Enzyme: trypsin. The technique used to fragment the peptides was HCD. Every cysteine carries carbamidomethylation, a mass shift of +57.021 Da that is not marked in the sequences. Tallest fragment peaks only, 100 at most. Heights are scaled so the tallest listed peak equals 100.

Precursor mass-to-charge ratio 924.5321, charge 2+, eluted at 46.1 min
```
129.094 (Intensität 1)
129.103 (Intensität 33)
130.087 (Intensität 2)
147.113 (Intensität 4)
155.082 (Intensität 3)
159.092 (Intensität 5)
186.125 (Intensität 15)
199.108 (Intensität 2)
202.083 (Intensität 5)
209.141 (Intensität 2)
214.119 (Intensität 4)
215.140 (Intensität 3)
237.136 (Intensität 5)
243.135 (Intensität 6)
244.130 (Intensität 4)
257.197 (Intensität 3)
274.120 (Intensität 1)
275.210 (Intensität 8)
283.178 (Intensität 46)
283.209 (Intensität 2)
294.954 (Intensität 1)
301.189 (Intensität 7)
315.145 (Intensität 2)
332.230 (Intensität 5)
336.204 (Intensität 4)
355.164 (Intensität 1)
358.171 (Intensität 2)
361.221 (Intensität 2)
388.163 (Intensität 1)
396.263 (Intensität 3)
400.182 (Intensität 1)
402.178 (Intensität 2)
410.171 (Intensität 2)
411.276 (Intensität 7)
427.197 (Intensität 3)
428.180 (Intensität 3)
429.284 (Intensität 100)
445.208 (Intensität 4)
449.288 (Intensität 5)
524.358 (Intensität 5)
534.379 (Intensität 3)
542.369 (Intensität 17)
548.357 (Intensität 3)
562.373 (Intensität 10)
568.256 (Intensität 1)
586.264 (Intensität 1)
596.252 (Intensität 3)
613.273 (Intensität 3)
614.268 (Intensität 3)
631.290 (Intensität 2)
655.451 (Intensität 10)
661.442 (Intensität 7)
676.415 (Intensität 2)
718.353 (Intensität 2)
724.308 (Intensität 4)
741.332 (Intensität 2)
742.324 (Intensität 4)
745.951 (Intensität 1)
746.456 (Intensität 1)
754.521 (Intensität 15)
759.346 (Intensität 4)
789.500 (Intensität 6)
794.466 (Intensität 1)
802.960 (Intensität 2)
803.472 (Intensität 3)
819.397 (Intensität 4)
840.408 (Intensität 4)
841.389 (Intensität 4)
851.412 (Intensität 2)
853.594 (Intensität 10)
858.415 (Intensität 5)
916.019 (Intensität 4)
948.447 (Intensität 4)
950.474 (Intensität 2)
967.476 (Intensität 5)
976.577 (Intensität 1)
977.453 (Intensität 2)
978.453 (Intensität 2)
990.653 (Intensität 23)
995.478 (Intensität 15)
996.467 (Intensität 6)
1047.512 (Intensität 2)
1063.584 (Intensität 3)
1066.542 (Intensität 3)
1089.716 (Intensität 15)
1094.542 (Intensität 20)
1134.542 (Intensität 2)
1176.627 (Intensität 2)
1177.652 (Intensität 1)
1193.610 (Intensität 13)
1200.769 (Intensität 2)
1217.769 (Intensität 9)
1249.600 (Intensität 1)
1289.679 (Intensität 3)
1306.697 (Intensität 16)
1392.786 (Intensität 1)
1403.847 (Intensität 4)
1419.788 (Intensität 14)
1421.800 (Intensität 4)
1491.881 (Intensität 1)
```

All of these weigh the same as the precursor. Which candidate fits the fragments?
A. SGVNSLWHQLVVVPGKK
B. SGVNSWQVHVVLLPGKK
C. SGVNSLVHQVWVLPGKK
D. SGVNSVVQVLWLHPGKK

B

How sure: 99%
Fragment ions:
y1-H2O: 129.103
y1-NH3: 130.087
y1: 147.113
internal PG: 155.082
imm(W): 159.092
internal GK: 186.125
internal NS: 202.083
internal VH-CO: 209.141
internal VN: 214.119
internal VH: 237.136
b3: 244.130
y2-H2O: 257.197
internal SW: 274.120
y2: 275.210
internal PGK: 283.178
internal WQ: 315.145
y3: 332.230
internal VHV: 336.204
b4: 358.171
internal NSW: 388.163
internal LPGK: 396.263
internal SWQ: 402.178
y4-H2O: 411.276
b5-H2O: 427.197
b5-NH3: 428.180
y4: 429.284
b5: 445.208
internal HVVL: 449.288
y5: 542.369
b6-H2O: 613.273
b6-NH3: 614.268
b6: 631.290
y6: 655.451
b7-H2O: 741.332
b7-NH3: 742.324
y13++: 745.951
y13++ M+1: 746.456
y7: 754.521
b7: 759.346
y14-NH3++: 794.466
y14++: 802.960
b8-H2O: 840.408
b8-NH3: 841.389
y8: 853.594
b8: 858.415
prec-NH3++: 916.019
a9: 967.476
b9-H2O: 977.453
b9-NH3: 978.453
y9: 990.653
b9: 995.478
a10: 1066.542
y10: 1089.716
b10: 1094.542
b11: 1193.610
y11-NH3: 1200.769
y11: 1217.769
b12-NH3: 1289.679
b12: 1306.697
y12: 1403.847
b13: 1419.788